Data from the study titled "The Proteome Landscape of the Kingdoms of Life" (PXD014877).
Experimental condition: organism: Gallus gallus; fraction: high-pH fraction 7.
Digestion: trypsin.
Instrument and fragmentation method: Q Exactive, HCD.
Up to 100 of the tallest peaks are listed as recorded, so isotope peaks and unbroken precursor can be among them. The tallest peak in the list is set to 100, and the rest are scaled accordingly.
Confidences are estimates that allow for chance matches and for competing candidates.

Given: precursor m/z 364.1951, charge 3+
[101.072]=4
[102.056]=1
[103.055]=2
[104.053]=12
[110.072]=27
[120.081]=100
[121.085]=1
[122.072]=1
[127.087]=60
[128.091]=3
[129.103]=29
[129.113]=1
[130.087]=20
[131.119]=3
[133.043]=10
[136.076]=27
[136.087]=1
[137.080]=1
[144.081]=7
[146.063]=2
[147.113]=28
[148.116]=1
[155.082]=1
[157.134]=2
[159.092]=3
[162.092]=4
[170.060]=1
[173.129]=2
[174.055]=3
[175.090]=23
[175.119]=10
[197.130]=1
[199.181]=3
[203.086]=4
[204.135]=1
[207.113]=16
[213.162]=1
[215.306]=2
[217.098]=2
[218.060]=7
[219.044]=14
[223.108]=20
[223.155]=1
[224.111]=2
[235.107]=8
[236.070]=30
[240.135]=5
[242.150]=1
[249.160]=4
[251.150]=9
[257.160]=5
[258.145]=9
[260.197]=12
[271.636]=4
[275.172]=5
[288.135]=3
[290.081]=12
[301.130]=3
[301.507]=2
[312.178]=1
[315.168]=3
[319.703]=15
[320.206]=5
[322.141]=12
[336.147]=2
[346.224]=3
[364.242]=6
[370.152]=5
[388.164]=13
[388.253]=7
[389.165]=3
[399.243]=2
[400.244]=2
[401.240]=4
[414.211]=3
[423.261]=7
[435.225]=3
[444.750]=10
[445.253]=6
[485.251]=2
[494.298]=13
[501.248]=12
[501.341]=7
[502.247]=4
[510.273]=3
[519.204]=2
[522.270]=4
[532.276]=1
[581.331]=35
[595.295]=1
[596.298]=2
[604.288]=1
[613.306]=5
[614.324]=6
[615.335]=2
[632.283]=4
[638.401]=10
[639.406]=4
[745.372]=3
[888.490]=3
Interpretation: AMSYHLIQK
P(correct): 0.99
Mods: none
Calculated mass: 1089.5641 Da
Error: -0.6 ppm
Intensity explained: 37%
Bond coverage: 7 of 8
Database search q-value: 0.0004
Source protein: FAST kinase domain-containing protein 4 (TBRG4, A0A8V1AC66)
Residues: 282-290
Fragment matches:
- 101.072: imm. Q
- 104.053: imm. M
- 110.072: imm. H
- 129.103: y1-H2O
- 130.087: y1-NH3
- 136.076: imm. Y
- 137.080: imm. Y isotope
- 147.113: y1
- 148.116: y1 isotope
- 175.090: a2
- 203.086: b2
- 257.160: y2-H2O
- 258.145: y2-NH3
- 275.172: y2
- 319.703: y5^2
- 320.206: y5^2 isotope
- 370.152: int. SYH-H2O
- 388.164: int. SYH
- 388.253: y3
- 389.165: int. SYH isotope
- 444.750: y7^2
- 445.253: y7^2 isotope
- 501.248: int. SYHL
- 501.341: y4
- 502.247: int. SYHL isotope
- 510.273: y8^2
- 519.204: int. MSYH
- 638.401: y5
- 639.406: y5 isotope
- 888.490: y7